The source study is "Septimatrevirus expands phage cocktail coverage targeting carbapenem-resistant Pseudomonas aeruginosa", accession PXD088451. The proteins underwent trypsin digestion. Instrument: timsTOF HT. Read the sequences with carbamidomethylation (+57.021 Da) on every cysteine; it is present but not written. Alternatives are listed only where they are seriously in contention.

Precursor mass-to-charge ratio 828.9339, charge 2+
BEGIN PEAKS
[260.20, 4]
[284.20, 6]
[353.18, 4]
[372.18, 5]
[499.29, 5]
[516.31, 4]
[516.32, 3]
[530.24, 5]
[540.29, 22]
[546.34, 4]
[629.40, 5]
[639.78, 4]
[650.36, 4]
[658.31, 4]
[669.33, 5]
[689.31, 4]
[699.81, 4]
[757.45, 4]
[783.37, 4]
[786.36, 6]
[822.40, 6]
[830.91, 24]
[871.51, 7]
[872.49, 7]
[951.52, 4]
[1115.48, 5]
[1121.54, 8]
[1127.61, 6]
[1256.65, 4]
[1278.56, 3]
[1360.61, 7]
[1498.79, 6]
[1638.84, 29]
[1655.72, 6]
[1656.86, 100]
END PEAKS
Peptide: GTLEEQQNQIQQLK
Posterior probability: 0.99
Formula: C69H117N21O26 | Calculated monoisotopic mass: 1655.8479 Da | Mass error: +3.2 ppm | Matched intensity: 48% | Bonds covered: 9 of 13 | Precursor neutral mass: 1655.853 Da | Order not fixed by the main ion series: G1-T2, L3-E4, L13-K14
Peak assignments: 260.20 -> y2 | 499.29 -> y4-NH3 | 516.32 -> y4 | 530.24 -> b5 | 629.40 -> y5 | 658.31 -> b6 | 757.45 -> y6 | 786.36 -> b7 | 871.51 -> y7 | 1127.61 -> y9 | 1256.65 -> y10 | 1498.79 -> y12 | 1656.86 -> precursor